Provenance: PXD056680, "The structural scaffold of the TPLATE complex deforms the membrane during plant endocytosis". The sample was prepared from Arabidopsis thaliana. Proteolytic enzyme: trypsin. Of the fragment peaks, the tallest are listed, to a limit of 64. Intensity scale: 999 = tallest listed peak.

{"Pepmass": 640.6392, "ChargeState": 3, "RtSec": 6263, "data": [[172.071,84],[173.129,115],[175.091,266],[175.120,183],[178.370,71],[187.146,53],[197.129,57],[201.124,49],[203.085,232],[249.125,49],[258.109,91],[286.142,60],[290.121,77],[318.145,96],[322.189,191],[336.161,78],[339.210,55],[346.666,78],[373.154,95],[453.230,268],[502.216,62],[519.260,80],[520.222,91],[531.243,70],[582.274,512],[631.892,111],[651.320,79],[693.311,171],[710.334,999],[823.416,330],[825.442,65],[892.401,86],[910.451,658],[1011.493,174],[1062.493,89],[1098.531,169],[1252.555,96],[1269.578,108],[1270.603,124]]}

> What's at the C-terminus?
Arginine, symbol R.

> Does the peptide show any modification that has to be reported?
Nope.

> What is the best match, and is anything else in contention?
MASTFIGNSTSIQEMFR - 99%

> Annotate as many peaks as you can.
y5	710.334
y7	910.451
y4	582.274
y6	823.416
y3	453.230
a2	175.091
b2	203.085
y2	322.189
y1	175.120
y8	1011.493
y5-NH3	693.311
y9	1098.531
internal-SI-CO	173.129
b4-H2O	373.154
b5-H2O	520.222
internal-QE	258.109
internal-GN	172.071
b6	651.320
y5-H2O++	346.666
b3	290.121
internal-TF	249.125
internal-SI	201.124